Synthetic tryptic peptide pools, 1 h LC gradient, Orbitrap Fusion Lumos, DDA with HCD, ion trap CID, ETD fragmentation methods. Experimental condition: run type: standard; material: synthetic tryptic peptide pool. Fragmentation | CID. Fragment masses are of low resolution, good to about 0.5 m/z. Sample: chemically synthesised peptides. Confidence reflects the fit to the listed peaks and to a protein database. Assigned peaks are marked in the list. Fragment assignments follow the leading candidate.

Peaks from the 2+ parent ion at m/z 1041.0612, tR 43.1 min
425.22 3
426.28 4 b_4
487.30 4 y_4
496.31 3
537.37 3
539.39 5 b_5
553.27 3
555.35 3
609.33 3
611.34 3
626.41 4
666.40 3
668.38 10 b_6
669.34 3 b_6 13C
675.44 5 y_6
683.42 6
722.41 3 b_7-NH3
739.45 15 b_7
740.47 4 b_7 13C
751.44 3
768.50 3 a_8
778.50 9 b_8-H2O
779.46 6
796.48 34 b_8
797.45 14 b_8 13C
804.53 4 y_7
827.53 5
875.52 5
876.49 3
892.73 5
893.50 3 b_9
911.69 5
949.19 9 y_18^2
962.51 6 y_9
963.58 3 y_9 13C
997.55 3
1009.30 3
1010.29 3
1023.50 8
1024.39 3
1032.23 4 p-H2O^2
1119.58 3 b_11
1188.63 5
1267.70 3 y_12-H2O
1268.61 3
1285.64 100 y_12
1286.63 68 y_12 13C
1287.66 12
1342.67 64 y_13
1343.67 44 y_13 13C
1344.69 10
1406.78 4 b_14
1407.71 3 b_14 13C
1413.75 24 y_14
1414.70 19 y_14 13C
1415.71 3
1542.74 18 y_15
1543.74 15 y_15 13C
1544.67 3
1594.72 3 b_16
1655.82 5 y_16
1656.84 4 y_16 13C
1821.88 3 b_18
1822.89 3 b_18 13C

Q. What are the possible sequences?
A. ALLQIEAGPPESAESTNILK, 0.99

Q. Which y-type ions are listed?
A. y4, y6, y7, y9, y12, y13, y14, y15, y16 and y18.

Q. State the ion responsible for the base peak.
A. The m/z 1285.64 peak is y_12, meaning the last 12 residues (PPESAESTNILK), charge 1+.